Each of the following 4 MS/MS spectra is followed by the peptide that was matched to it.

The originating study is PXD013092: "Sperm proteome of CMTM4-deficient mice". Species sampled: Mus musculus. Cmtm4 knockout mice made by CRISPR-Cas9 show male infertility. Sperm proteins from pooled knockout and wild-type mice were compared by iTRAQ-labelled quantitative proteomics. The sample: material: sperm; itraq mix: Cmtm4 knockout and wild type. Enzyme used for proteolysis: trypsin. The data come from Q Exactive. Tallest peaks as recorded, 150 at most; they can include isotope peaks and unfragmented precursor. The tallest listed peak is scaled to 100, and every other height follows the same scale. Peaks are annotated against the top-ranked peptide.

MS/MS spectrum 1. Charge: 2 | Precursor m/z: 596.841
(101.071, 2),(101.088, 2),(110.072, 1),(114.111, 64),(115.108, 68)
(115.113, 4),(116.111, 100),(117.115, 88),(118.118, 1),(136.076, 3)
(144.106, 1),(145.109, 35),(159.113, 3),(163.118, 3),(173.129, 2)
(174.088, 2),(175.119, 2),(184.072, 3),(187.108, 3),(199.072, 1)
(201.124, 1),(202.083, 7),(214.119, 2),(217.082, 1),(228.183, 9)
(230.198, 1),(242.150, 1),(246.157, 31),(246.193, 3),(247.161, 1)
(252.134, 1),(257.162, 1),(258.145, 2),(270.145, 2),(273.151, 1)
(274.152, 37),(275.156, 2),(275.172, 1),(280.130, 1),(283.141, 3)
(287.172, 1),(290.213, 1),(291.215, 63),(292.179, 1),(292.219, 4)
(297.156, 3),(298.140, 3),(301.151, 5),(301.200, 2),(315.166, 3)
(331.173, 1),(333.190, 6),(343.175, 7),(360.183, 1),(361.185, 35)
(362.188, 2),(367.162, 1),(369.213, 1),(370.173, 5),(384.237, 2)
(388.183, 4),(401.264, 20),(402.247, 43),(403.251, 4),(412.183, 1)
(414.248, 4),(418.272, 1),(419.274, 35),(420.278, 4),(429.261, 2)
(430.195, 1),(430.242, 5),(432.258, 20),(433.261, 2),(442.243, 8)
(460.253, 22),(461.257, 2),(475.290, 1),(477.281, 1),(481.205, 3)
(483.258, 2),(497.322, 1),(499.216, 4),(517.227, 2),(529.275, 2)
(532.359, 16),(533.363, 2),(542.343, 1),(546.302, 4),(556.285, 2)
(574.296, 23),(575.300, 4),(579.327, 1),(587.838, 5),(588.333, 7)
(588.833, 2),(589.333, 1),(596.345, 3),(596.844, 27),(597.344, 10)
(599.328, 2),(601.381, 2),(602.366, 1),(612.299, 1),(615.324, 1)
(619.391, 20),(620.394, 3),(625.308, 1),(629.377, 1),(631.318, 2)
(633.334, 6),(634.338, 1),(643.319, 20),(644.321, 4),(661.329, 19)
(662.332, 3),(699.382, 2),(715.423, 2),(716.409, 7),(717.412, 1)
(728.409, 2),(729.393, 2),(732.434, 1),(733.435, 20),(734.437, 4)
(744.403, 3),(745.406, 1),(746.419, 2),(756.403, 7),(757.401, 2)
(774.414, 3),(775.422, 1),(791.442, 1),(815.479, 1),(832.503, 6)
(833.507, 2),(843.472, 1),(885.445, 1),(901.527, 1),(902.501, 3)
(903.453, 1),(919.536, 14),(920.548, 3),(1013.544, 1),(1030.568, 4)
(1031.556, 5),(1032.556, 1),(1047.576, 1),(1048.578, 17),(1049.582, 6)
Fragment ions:
291.215 y1+ +K(+144.10)
419.274 y2+ +Q
532.359 y3+ +I
619.391 y4+ +S
733.435 y5+ +N
832.503 y6+ +V
919.536 y7+ +S
274.152 b1+ +(+144.10)-E
361.185 b2+ +S
460.253 b3+ +V
574.296 b4+ +N
661.329 b5+ +S
774.414 b6+ +I
401.264 y2-H2O+
402.247 y2-NH3+
601.381 y4-H2O+
602.366 y4-NH3+
715.423 y5-H2O+
716.409 y5-NH3+
815.479 y6-NH3+
901.527 y7-H2O+
902.501 y7-NH3+
343.175 b2-H2O+
442.243 b3-H2O+
556.285 b4-H2O+
643.319 b5-H2O+
756.403 b6-H2O+
885.445 b7-NH3+
246.157 a1+
333.190 a2+
432.258 a3+
546.302 a4+
633.334 a5+
746.419 a6+
587.838 parent-H2O++
588.333 parent-NH3++
596.844 parent++
159.113 int SV-CO
173.129 int SI-CO
174.088 int NS-CO
184.072 int NS-H2O
187.108 int SV
201.124 int SI
202.083 int NS
214.119 int VN
242.150 int IQ
283.141 int SVN-H2O
297.156 int NSI-H2O
301.151 int SVN
315.166 int NSI
388.183 int SVNS
101.071 Imm-Q
145.109 tag ion
114.111 reporter ion
115.108 reporter ion
115.113 reporter ion
116.111 reporter ion
117.115 reporter ion
118.118 reporter ion iso1
247.161 a1+ iso1
275.156 b1+ iso1
292.219 y1+ iso1
362.188 b2+ iso1
403.251 y2-NH3+ iso1
420.278 y2+ iso1
433.261 a3+ iso1
461.257 b3+ iso1
533.363 y3+ iso1
575.300 b4+ iso1
588.833 parent-NH3++ iso1
589.333 parent-NH3++ iso2
597.344 parent++ iso1
620.394 y4+ iso1
634.338 a5+ iso1
644.321 b5-H2O+ iso1
662.332 b5+ iso1
717.412 y5-NH3+ iso1
734.437 y5+ iso1
757.401 b6-H2O+ iso1
775.422 b6+ iso1
833.507 y6+ iso1
Peptide: (+144.10)-ESVNSIQK(+144.10)
Probability: 0.99
Explained intensity: 87%
Measured neutral mass: 1191.667 Da

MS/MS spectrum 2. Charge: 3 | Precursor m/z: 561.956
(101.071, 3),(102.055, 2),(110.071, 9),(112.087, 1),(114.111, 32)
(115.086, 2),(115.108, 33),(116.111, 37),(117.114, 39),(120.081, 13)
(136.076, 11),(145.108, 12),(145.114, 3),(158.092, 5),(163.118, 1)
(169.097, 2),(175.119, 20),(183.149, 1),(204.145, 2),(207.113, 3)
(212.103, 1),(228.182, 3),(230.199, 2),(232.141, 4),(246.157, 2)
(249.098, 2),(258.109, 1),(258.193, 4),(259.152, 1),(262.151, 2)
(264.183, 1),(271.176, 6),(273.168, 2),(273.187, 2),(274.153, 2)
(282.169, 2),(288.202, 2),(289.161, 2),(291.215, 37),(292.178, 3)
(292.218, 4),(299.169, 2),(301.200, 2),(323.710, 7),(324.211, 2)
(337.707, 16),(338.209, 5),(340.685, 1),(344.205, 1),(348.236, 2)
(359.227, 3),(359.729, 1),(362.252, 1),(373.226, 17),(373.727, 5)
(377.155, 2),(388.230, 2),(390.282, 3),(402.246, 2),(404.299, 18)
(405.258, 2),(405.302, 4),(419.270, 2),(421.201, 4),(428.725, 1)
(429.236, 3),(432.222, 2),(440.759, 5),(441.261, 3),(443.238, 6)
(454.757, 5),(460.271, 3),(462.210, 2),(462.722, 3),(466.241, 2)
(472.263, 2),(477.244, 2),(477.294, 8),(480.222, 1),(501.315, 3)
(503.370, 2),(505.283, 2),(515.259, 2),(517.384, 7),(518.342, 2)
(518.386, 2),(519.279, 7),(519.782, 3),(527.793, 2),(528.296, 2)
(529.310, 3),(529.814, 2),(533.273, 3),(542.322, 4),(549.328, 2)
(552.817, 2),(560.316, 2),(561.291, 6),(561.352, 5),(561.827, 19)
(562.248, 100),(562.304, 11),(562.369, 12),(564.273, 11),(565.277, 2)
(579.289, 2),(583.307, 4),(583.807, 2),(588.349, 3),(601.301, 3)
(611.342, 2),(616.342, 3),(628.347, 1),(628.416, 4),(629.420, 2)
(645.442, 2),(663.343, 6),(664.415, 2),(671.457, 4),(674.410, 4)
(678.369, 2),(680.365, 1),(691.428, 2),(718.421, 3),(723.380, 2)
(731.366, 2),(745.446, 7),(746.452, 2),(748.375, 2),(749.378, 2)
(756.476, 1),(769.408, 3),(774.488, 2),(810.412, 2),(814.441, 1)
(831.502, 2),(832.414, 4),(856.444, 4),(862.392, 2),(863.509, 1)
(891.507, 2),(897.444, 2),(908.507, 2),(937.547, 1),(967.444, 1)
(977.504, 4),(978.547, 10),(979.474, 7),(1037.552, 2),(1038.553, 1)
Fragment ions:
175.119 y1+ +R
262.151 y2+ +S
477.244 y4+ +NT
564.273 y5+ +S
663.343 y6+ +V
810.412 y7+ +F
897.444 y8+ +S
282.169 b1+ +(+144.10)-H
429.236 b2+ +F
542.322 b3+ +I
158.092 y1-NH3+
611.342 b4-H2O+
769.408 b6-H2O+
856.444 b7-H2O+
428.725 b7-H2O++
110.071 Imm-H
112.087 Imm-R-NH3
120.081 Imm-F
145.108 tag ion
114.111 reporter ion
115.108 reporter ion
116.111 reporter ion
117.114 reporter ion
565.277 y5+ iso1
Peptide: (+144.10)-HFISSASFVSNTSR
Probability: 0.99
Explained intensity: 31%
Measured neutral mass: 1682.846 Da

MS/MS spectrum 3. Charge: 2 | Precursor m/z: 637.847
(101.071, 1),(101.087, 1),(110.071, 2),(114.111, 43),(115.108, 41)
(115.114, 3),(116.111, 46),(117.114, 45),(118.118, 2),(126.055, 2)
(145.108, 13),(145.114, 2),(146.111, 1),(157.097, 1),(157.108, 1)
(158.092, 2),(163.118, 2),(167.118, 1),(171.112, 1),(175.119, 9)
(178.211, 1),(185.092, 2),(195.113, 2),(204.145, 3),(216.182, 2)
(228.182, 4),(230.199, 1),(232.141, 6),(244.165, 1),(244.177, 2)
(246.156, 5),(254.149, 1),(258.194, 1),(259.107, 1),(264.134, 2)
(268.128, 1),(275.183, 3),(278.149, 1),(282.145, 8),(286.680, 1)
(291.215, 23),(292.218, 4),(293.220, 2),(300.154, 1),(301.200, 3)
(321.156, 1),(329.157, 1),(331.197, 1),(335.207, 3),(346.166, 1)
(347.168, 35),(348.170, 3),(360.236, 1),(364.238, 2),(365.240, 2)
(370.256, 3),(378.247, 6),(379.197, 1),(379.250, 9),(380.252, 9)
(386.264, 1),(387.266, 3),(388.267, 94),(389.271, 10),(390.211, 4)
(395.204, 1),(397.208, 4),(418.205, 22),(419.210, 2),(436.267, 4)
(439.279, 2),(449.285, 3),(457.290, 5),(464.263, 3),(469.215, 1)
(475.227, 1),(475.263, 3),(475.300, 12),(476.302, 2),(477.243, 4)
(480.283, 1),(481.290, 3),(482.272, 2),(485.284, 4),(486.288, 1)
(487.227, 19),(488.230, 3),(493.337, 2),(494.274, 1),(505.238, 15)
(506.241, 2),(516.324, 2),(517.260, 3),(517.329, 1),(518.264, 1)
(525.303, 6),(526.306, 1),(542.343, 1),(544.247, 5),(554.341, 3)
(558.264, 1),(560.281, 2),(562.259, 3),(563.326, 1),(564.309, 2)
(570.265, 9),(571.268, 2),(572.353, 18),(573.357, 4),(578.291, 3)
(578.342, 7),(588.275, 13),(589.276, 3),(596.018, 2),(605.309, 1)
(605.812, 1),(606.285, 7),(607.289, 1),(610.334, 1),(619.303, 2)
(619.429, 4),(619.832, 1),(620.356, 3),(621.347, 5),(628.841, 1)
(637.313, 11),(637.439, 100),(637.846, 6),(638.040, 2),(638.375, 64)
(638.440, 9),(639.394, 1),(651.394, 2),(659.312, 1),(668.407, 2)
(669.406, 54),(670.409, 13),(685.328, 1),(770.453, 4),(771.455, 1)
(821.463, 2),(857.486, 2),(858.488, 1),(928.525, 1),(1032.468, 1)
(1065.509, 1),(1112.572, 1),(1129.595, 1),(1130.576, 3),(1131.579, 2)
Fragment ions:
291.215 y1+ +K(+144.10)
388.267 y2+ +P
475.300 y3+ +S
572.353 y4+ +P
669.406 y5+ +P
335.207 y5++
770.453 y6+ +T
857.486 y7+ +S
928.525 y8+ +A
232.141 b1+ +(+144.10)-S
347.168 b2+ +D
418.205 b3+ +A
505.238 b4+ +S
606.285 b5+ +T
370.256 y2-H2O+
457.290 y3-H2O+
554.341 y4-H2O+
651.394 y5-H2O+
329.157 b2-H2O+
487.227 b4-H2O+
588.275 b5-H2O+
685.328 b6-H2O+
204.145 a1+
390.211 a3+
477.243 a4+
578.291 a5+
628.841 parent-H2O++
637.846 parent++
157.097 int PS-CO
167.118 int PP-CO
185.092 int PS
195.113 int PP
264.134 int PPS-H2O
282.145 int PPS
379.197 int PPSP
145.108 tag ion
114.111 reporter ion
115.108 reporter ion
115.114 reporter ion
116.111 reporter ion
117.114 reporter ion
118.118 reporter ion iso1
146.111 tag ion iso1
292.218 y1+ iso1
293.220 y1+ iso2
348.170 b2+ iso1
389.271 y2+ iso1
419.210 b3+ iso1
476.302 y3+ iso1
488.230 b4-H2O+ iso1
506.241 b4+ iso1
573.357 y4+ iso1
589.276 b5-H2O+ iso1
607.289 b5+ iso1
670.409 y5+ iso1
771.455 y6+ iso1
858.488 y7+ iso1
Peptide: (+144.10)-SDASTPPSPK(+144.10)
Probability: 0.99
Explained intensity: 61%
Measured neutral mass: 1273.679 Da

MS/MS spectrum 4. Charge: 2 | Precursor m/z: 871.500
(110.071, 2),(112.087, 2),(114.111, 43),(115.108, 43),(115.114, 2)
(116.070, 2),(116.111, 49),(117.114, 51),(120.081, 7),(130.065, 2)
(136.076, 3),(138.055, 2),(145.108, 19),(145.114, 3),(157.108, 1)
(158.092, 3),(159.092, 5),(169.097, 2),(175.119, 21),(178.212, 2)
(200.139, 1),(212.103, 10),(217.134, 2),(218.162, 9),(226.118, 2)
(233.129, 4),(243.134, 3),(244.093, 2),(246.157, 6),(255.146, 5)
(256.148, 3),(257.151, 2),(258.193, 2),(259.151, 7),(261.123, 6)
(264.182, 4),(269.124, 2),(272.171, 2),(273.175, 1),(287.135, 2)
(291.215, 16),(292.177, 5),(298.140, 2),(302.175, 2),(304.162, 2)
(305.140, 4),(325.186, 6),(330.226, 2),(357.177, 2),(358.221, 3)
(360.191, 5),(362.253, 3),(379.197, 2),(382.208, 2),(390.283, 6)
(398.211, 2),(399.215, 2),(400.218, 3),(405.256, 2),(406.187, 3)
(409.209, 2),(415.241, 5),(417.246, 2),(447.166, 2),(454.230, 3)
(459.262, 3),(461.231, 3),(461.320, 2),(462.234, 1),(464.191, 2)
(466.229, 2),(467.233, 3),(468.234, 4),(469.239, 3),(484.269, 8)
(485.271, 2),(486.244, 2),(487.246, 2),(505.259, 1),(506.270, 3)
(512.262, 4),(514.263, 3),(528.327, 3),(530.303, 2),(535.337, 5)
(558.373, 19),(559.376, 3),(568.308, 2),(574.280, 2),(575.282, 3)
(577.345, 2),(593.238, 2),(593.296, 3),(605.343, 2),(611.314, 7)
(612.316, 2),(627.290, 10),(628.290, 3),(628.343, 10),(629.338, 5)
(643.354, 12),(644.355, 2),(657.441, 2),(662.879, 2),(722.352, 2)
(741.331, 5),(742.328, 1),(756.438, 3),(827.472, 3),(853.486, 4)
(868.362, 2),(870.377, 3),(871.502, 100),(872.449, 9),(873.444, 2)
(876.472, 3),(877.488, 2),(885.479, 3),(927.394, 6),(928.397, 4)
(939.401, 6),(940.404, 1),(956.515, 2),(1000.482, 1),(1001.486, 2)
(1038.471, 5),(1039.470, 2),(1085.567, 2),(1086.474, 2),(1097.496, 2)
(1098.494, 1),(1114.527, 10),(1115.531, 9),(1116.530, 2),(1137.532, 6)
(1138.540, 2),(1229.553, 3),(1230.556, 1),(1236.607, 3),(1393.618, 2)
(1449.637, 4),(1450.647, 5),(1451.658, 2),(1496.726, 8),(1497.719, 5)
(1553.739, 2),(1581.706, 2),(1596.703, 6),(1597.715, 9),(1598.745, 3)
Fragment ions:
291.215 y1+ +K(+144.10)
390.283 y2+ +V
461.320 y3+ +A
558.373 y4+ +P
657.441 y5+ +V
259.151 b1+ +(+144.10)-N
358.221 b2+ +V
415.241 b3+ +G
528.327 b4+ +L
643.354 b5+ +D
756.438 b6+ +I
885.479 b7+ +E
956.515 b8+ +A
1085.567 b9+ +E
398.211 b3-NH3+
330.226 a2+
871.502 parent++
145.108 tag ion
114.111 reporter ion
115.108 reporter ion
115.114 reporter ion
116.111 reporter ion
117.114 reporter ion
559.376 y4+ iso1
644.355 b5+ iso1
Peptide: (+144.10)-NVGLDIEAEVPAVK(+144.10)
Probability: 0.99
Explained intensity: 48%
Measured neutral mass: 1740.985 Da